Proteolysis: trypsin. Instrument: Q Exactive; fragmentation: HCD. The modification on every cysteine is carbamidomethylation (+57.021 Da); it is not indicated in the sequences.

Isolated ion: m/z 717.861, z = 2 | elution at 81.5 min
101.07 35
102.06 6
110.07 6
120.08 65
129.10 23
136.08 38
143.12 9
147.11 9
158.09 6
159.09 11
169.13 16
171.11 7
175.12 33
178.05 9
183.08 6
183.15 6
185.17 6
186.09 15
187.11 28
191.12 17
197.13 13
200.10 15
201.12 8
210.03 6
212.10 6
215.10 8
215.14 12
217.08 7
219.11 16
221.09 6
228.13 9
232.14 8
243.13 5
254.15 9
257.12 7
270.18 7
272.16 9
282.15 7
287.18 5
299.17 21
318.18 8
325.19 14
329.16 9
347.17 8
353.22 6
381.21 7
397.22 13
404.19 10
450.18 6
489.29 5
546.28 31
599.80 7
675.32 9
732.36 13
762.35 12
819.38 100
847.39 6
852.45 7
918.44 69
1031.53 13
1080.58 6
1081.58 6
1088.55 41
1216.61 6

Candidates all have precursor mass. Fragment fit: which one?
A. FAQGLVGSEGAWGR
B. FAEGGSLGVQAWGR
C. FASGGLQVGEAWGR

(A)
Number of matched b and y ions: 13 for A, 4 for B and 5 for C.

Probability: 99%
Ion assignments: 101.07 imm(Q), 102.06 imm(E), 120.08 imm(F), 143.12 int GL-CO, 158.09 y1-NH3, 159.09 imm(W), 171.11 int GL, 175.12 y1, 186.09 int QG, 191.12 a2, 200.10 int AQ, 217.08 int SE, 219.11 b2, 232.14 y2, 257.12 int AQG, 270.18 int GLV, 299.17 int QGL, 329.16 b3-H2O, 347.17 b3, 404.19 b4, 546.28 y5, 599.80 y12-H2O 2+, 675.32 y6, 762.35 y7, 819.38 y8, 918.44 y9, 1031.53 y10, 1088.55 y11, 1216.61 y12